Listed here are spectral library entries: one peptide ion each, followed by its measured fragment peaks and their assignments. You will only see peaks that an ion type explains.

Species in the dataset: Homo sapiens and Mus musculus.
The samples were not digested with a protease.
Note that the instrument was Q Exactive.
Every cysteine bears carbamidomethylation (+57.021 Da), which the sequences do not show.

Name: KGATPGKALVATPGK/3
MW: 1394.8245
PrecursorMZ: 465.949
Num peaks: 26
129.102 100 y1-18
130.086 5 y1-17
147.112 5 y1
169.097 4 b2-17
204.134 4 y2
240.136 3 b3-17
283.177 9 y3-18
301.187 38 y3
312.178 2 b7-17^2+
347.206 3 b8-18^2+
347.698 4 b8-17^2+
356.211 3 b8^2+
384.226 3 y4-18
402.235 5 y4
412.753 3 b9^2+
438.233 8 b5-17
455.258 4 b5
473.271 10 y5
519.823 3 y11^2+
566.364 2 internal-PGKALV
572.343 12 y6
625.863 3 y14-17^2+
685.425 9 y7
738.448 4 y8-18
756.467 6 y8
1267.733 13 y14
Confidence in the match: 0.99

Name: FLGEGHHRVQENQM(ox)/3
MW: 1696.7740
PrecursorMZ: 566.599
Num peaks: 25
101.070 11 Imm-Q
102.055 10 Imm-E
110.071 17 Imm-H
120.081 100 Imm-F
159.076 6 internal-GE-28
166.053 22 y1
187.071 4 internal-GE
233.164 65 a2
261.159 10 b2
276.100 4 y2-18
277.085 9 y2-17
318.180 3 b3
381.149 5 internal-GEGH
623.296 5 b6-18
641.301 3 b6
645.819 4 b11^2+
694.331 5 b12-17^2+
710.804 19 y12-17^2+
757.866 3 b13-18^2+
766.869 14 b13^2+
775.862 10 y13^2+
1373.619 22 y12-64
1404.680 47 b12
1437.625 58 y12
1515.697 14 b13-17
Confidence in the match: 0.99